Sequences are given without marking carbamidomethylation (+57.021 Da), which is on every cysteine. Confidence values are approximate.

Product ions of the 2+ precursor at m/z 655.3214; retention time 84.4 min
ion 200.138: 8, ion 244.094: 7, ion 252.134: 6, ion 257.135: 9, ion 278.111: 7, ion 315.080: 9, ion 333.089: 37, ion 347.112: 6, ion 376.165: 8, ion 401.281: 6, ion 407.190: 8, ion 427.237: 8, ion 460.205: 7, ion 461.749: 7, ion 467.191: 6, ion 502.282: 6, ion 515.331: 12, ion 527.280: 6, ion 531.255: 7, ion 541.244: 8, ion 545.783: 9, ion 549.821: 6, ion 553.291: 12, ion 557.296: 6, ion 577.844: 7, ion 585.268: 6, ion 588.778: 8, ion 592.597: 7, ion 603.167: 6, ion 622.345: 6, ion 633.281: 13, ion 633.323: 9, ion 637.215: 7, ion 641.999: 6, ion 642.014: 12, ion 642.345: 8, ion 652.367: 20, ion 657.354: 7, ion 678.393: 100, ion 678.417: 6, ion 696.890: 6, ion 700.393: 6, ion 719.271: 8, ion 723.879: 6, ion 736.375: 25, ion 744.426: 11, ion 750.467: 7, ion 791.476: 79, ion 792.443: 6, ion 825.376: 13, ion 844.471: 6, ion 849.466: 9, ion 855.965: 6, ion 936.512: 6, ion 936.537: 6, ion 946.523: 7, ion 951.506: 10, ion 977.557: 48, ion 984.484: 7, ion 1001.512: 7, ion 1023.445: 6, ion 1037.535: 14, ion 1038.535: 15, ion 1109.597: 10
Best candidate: DGCWLYNLIR
How sure: very strong, 99%
PTMs: only the fixed ones | Molecular formula: C59H88N16O16S | Error: -0.2 ppm | Backbone bonds with an ion: 5 of 9 | Observed mass: 1308.628 Da
Fragment matches: 315.080 (b3-H2O); 333.089 (b3); 401.281 (y3); 460.205 (int. CWL); 515.331 (y4); 678.393 (y5); 791.476 (y6); 977.557 (y7)

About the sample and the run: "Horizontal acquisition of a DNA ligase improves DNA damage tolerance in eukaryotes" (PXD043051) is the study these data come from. The sample was obtained from Adineta vaga. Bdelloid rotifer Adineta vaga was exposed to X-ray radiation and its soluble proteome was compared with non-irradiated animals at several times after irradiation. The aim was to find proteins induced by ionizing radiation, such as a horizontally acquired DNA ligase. Experimental condition: material: whole animal soluble protein extract. The protease here was trypsin. Instrument of acquisition: timsTOF Pro.